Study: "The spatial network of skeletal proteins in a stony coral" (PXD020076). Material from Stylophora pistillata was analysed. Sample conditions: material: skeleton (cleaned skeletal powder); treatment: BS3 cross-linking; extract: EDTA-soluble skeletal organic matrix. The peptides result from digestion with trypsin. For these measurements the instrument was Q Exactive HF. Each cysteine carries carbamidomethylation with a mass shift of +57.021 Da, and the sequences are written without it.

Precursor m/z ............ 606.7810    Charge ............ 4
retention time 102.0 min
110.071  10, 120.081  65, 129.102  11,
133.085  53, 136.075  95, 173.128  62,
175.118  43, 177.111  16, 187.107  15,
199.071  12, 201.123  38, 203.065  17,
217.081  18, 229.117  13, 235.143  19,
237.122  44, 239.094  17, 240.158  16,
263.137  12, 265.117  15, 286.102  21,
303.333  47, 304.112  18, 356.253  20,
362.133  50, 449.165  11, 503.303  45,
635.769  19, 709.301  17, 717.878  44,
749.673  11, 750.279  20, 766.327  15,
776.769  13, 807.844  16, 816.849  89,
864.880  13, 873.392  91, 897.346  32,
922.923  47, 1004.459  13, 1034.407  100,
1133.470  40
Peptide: LSDTYVLTNFHVHFGCENDR
Conf.: 0.99
Modified residues: only the fixed ones
Elemental formula: C106H154N30O34S
Error: -0.6 ppm
Bonds covered: 13 of 19
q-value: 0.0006
Source protein: Alpha carbonic anhydrase 16 (CA16, A0A1B0Y5I0)
Species: Stylophora pistillata
Fragment assignments: y8 (1034.407) | immonium Y (136.075) | y14^2 (873.392) | y13^2 (816.849) | immonium F (120.081) | a2 (173.128) | y15^2 (922.923) | int. TY-28 (237.122) | y1 (175.118) | y9 (1133.470) | b2 (201.123) | y7 (897.346) | int. SDT-18 (286.102) | y6 (750.279) | int. YV-28 (235.143) | y10^2 (635.769) | int. DT (217.081) | int. SDT (304.112) | int. SD (203.065) | y11^2 (709.301) | y13-18^2 (807.844) | y12^2 (766.327) | int. TY (265.117) | y14-17^2 (864.880) | y16^2 (1004.459) | int. YV (263.137) | int. DT-18 (199.071) | immonium H (110.071)